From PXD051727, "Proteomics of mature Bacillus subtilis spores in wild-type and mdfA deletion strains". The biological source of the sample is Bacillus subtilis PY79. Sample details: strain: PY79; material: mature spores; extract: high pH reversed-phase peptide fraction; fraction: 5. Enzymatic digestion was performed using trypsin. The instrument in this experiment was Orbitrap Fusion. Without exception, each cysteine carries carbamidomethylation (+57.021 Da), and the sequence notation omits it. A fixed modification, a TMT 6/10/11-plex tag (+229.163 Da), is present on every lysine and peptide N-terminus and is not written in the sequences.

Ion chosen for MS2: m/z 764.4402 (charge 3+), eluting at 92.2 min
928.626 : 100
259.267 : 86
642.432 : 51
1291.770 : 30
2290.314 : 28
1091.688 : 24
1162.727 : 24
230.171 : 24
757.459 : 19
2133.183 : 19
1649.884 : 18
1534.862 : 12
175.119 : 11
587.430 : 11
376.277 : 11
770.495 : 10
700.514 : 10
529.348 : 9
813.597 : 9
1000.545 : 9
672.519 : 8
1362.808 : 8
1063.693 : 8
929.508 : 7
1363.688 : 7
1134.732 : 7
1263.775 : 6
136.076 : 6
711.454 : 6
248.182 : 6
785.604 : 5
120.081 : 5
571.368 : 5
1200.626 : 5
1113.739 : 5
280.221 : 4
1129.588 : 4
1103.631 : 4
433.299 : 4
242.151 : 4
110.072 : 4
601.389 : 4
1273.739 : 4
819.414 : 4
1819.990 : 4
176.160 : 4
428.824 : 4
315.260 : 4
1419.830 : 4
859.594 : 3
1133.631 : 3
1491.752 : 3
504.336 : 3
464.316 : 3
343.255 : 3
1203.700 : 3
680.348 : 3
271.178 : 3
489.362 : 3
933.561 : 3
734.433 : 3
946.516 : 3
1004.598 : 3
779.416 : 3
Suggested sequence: KLLDYAEAGDN(deam)IGALLR
Match probability: 99%
Modified residues: deamidation on N11
Formula: C97[13C]8H173N23[15N]2O31
Calculated mass: 2290.2938 Da
Matched intensity: 63%
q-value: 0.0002
Organism: Bacillus subtilis
Peak labels: b4 at 928.626, y6 at 642.432, b7 at 1291.770, b5 at 1091.688, b6 at 1162.727, intact tag at 230.171, y7 at 757.459, b11 at 1649.884, b10 at 1534.862, y1 at 175.119, b1 at 587.430, b2 at 700.514, y5 at 529.348, b3 at 813.597, y10 at 1000.545, a2 at 672.519, b8 at 1362.808, a5 at 1063.693, y9 at 929.508, y13 at 1363.688, a6 at 1134.732, a7 at 1263.775, imm. Y at 136.076, a3 at 785.604, y12 at 1200.626, y11 at 1129.588, internal IGA at 242.151, b13 at 1819.990, b9 at 1419.830, y2-NH3 at 271.178